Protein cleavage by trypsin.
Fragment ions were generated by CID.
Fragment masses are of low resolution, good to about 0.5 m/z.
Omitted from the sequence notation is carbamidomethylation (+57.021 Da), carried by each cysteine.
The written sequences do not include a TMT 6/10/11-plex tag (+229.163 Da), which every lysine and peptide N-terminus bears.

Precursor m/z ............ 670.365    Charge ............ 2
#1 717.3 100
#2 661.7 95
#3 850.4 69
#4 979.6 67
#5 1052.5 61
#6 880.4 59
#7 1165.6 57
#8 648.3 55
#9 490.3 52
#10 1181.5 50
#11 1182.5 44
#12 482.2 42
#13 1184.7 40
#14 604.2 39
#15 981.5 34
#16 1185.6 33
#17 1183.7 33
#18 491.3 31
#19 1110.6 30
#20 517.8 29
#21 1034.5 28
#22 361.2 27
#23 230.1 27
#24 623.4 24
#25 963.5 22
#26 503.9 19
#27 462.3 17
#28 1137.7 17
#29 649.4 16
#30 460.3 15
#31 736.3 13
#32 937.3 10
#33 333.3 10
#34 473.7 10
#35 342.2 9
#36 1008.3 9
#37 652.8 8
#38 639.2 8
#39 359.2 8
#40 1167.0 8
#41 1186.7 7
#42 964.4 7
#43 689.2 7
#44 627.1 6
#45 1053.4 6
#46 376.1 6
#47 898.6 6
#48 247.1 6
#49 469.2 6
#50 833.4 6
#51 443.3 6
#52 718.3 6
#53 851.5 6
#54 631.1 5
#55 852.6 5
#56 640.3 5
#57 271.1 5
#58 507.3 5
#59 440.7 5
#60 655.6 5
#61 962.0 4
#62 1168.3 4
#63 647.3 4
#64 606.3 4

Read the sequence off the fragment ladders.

Neutral precursor mass: 1338.715 Da, from m/z 670.365 at charge 2+.

y fragments, read from the C-terminus, starting with one water and one proton (19.018):
y? 359.2: +340.2 = unidentified residues
y? 460.3: +101.1 = T
y? 623.4: +163.1 = Y
y? 736.3: +112.9 = L/I
y? 850.4: +114.1 = N
y? 979.6: +129.2 = E
Delta (MH+ - last y): 360.1 = M with the terminal +229.16

Starting from a proton (1.007), the b series reads from the N-terminus:
b1 361.2: +360.2 = M with the terminal +229.16
b2 490.3: +129.1 = E
b3 604.2: +113.9 = N
b4 717.3: +113.1 = L/I
b5 880.4: +163.1 = Y
b6 981.5: +101.1 = T
b7 1052.5: +71.0 = A
b8 1165.6: +113.1 = L/I
Remaining mass between the last b ion and MH+ - H2O: 156.1 = R

It matches MENLYTALR, which is 1338.717 Da by calculation. These steps cannot tell L from I.

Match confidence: 99%
Identified fragments: 271.1 [y(2)-NH3], 333.3 [a(1)], 342.2 [y(3)-NH3], 359.2 [y(3)], 361.2 [b(1)], 443.3 [y(4)-NH3], 460.3 [y(4)], 462.3 [a(2)], 490.3 [b(2)], 604.2 [b(3)], 606.3 [y(5)-NH3], 623.4 [y(5)], 661.7 [precursor-H2O²⁺], 717.3 [b(4)], 736.3 [y(6)], 833.4 [y(7)-NH3], 850.4 [y(7)], 851.5 [y(7) 13C], 880.4 [b(5)], 963.5 [b(6)-H2O], 979.6 [y(8)], 981.5 [b(6)], 1034.5 [b(7)-H2O], 1052.5 [b(7)], 1053.4 [b(7) 13C], 1165.6 [b(8)]